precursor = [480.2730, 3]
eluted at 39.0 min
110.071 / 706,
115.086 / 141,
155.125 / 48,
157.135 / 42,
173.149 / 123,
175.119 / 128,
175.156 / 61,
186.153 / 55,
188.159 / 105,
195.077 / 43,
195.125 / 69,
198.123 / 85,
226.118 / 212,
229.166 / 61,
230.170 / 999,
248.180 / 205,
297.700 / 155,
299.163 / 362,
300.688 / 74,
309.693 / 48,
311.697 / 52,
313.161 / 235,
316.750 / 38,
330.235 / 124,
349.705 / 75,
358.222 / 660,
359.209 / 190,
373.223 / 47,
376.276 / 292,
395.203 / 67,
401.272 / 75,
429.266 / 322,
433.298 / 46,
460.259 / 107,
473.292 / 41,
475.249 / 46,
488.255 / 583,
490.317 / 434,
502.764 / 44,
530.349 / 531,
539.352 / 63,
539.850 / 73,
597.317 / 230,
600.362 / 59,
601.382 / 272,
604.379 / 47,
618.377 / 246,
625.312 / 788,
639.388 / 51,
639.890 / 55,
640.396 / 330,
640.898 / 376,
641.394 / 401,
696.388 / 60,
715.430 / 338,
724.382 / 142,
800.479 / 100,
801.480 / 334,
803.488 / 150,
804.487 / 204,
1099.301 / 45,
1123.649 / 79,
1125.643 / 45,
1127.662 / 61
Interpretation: (+229.16)-EEHVPQNK(+229.16) [99%]
PTMs: a TMT 6/10/11-plex tag on the N-terminus and a TMT 6/10/11-plex tag on K8 | Molecular formula: C57[13C]8H105N15[15N]2O19 | Precursor error: -0.7 ppm | Explained intensity: 54% | Bonds covered: 7 of 7 | Residues whose order the peaks leave open: none
Explained peaks:
* 230.170 = intact tag
* 625.312 = b3
* 110.071 = imm. H
* 358.222 = y4++
* 488.255 = b2
* 490.317 = y2
* 715.430 = y4
* 376.276 = y1
* 618.377 = y3
* 313.161 = b3++
* 597.317 = a3
* 226.118 = internal PQ
* 359.209 = b1
* 724.382 = b4
* 460.259 = a2
* 198.123 = internal PQ-CO
* 349.705 = y4-NH3++
* 696.388 = a4
* 600.362 = y3-H2O
* 309.693 = y3++
* 475.249 = b6++
* 473.292 = y2-NH3

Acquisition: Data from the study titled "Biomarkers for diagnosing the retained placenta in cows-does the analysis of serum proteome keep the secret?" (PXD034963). Taxon: Bos taurus. The study asked whether the serum proteome of dairy cows reveals biomarkers of retained placenta. Serum collected 12-24 h after calving from 9 cows with retained placenta and 6 with physiologic puerperium was compared by TMT-labelled LC-MS/MS, with each run holding five samples plus a pooled internal standard. Protein digestion was performed with trypsin. Run on Q Exactive.